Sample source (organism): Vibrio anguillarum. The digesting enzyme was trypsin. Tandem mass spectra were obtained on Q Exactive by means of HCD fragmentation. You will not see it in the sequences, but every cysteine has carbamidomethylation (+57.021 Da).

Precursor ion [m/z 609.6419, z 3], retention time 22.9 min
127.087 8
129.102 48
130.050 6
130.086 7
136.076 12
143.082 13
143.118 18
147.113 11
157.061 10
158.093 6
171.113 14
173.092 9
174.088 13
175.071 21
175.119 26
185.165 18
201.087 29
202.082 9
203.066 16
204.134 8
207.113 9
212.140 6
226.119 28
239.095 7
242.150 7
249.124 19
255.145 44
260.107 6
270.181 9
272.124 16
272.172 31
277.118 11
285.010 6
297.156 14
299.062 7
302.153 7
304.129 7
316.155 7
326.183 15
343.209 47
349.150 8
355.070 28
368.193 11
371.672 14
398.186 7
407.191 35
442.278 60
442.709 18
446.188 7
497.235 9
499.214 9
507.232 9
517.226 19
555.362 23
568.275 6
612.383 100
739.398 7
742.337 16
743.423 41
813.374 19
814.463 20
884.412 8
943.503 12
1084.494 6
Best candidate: DSDKAPQAAEAMGLVAPR
Estimated probability: 0.99
Theoretical neutral mass: 1825.8992 Da | Precursor mass error: +2.5 ppm | Explained intensity: 75% | Backbone bonds with an ion: 14 of 17 | Protein: Acetyl-coenzyme A carboxylase carboxyl transferase subunit alpha (accA, A0ABR9Z1X1) | Protein positions: 240-257 | Species: Vibrio anguillarum | Order not shown by the fragments: D1-S2, D3-K4, P6-Q7
Explained peaks: 143.082 is int(AA); 143.118 is int(GL-CO); 158.093 is y1-NH3; 171.113 is int(GL); 173.092 is int(AE-CO); 175.071 is a2; 175.119 is y1; 201.087 is int(AE); 203.066 is b2; 226.119 is int(PQ); 255.145 is y2-NH3; 260.107 is int(AMG); 270.181 is int(GLV); 272.124 is int(AAE); 272.172 is y2; 297.156 is int(APQ); 302.153 is int(MGL); 326.183 is y3-NH3; 343.209 is y3; 368.193 is int(APQA); 371.672 is b7^2; 398.186 is b8-H2O^2; 407.191 is b8^2; 442.278 is y4; 442.709 is b9^2; 446.188 is b4; 497.235 is int(PQAAE); 499.214 is b5-H2O; 507.232 is b10^2; 517.226 is b5; 555.362 is y5; 568.275 is int(PQAAEA); 612.383 is y6; 742.337 is b7; 743.423 is y7; 813.374 is b8; 814.463 is y8; 884.412 is b9; 943.503 is y9; 1084.494 is b11